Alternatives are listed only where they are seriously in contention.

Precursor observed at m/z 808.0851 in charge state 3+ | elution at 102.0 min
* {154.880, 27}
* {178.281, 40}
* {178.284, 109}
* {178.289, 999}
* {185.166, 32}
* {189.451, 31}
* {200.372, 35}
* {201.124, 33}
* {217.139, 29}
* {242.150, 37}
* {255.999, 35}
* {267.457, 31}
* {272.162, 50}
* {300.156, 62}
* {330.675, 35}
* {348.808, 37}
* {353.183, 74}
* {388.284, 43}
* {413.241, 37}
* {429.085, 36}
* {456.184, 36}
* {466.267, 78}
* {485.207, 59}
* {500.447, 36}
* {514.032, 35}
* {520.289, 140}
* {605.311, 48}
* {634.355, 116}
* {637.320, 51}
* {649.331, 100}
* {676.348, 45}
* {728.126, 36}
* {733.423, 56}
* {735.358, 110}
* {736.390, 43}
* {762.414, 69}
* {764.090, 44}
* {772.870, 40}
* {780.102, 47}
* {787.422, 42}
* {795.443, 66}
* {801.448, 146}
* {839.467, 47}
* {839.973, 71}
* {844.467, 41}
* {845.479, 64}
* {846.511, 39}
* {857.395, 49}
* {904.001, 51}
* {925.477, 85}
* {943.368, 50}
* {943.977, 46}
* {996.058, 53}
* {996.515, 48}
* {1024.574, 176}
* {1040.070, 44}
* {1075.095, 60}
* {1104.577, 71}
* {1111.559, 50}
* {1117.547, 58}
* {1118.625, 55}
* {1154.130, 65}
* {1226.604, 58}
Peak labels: [(353.183, "b3"), (466.267, "b4"), (520.289, "y4"), (649.331, "y5"), (762.414, "y6"), (925.477, "y7"), (996.515, "y8"), (1226.604, "y10")]
Leading candidate: (-17.03)-QQILADLFGQVTEAYIEPTFR - high, 90%
Elemental formula: C112H168N26O34
Mass error: +4.9 ppm
Share of listed intensity explained: 14%
Bonds covered: 8 of 20
From protein: Maltose O-acetyltransferase (maa, P77791)
Measured neutral mass: 2421.233 Da
Stretches of unproven order: Q1-I3, A5-V11, T12-E13, P18-R21
Apparently also in the isolation window: IGTTGAIQPHINVGDVLVTTASVR/3 at m/z 807.12, with b3 272.162, y6 634.355, y7 733.423, b9 839.467

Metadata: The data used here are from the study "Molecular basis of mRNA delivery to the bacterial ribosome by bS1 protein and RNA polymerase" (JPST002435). Organism(s): Escherichia coli. Whole-cell cross-linking of E. coli, RpoB pull-down, digestion, peptide size-exclusion chromatography fractionation; LC-MS/MS on Orbitrap Fusion Lumos. Sample conditions: fraction: peptide SEC fraction 7. Peptides were produced with trypsin as the protease. Mass spectrometer Orbitrap Fusion Lumos, fragmentation HCD.